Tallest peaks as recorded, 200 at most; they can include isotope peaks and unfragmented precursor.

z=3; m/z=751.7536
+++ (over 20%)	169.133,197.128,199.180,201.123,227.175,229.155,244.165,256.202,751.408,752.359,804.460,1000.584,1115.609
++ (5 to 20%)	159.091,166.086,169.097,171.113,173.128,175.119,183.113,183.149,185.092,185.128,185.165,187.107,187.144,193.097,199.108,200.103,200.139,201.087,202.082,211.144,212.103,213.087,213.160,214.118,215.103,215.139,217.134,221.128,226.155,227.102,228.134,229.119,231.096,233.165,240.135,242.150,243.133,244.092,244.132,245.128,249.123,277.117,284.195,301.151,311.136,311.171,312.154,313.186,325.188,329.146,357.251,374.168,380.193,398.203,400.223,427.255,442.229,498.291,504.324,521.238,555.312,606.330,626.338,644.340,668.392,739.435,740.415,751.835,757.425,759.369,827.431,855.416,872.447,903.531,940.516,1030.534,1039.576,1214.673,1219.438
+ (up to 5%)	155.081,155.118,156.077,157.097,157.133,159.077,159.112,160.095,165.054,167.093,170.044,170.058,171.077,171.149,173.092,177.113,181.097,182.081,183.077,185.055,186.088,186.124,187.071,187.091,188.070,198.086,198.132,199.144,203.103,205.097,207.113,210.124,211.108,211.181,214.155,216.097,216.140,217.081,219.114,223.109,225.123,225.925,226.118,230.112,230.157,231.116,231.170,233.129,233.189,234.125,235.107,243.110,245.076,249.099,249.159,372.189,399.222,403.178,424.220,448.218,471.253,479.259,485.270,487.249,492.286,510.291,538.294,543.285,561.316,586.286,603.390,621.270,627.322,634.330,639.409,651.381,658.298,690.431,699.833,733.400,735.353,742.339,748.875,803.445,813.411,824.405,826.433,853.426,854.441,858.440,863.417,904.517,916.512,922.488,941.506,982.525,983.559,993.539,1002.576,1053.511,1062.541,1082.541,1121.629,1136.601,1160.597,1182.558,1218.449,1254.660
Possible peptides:
  LLEAQLASGGVVDPVNSVFLPK (prob. 0.99)
Calculated mass: 2252.2416 Da
Error: -1.2 ppm
Bond coverage: 15 of 21
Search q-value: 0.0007
Protein: Desmoplakin (Dsp, E9Q557)
Location: 2136-2157
Protein's organism: Mus musculus
Order not shown by the fragments: E3-A4, S8-G10, N16-S17, P21-K22
Explained peaks:
198.086	internal-ASG-H2O
199.180	a2
202.082	internal-SGG
214.118	internal-GGV
216.097	internal-ASG
226.155	y2-H2O
227.175	b2
244.165	y2
301.151	internal-VNS
311.136	internal-EAQ-H2O
311.171	internal-PVN
312.154	internal-VDP
313.186	internal-AQL
329.146	internal-EAQ
357.251	y3
398.203	internal-PVNS
427.255	b4
442.229	internal-LEAQ
448.218	internal-NSVF
492.286	y9-NH3++
504.324	y4
538.294	b5-NH3
555.312	b5
603.390	y5
644.340	internal-PVNSVF
668.392	b6
739.435	b7
804.460	y7
903.531	y8
922.488	b10-H2O
940.516	b10
983.559	y9-NH3
1000.584	y9
1039.576	b11
1115.609	y10
1121.629	b12-NH3
1214.673	y11

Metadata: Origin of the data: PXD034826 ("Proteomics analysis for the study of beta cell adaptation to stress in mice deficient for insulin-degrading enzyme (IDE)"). Organism(s): Mus musculus. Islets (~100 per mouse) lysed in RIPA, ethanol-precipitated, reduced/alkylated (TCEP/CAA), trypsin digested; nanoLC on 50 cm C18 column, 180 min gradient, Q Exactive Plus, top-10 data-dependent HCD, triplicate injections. The sample: strain: NOD; material: pancreatic islets. Digestion protease: trypsin. Note that fragments of known charge are reported as if singly charged.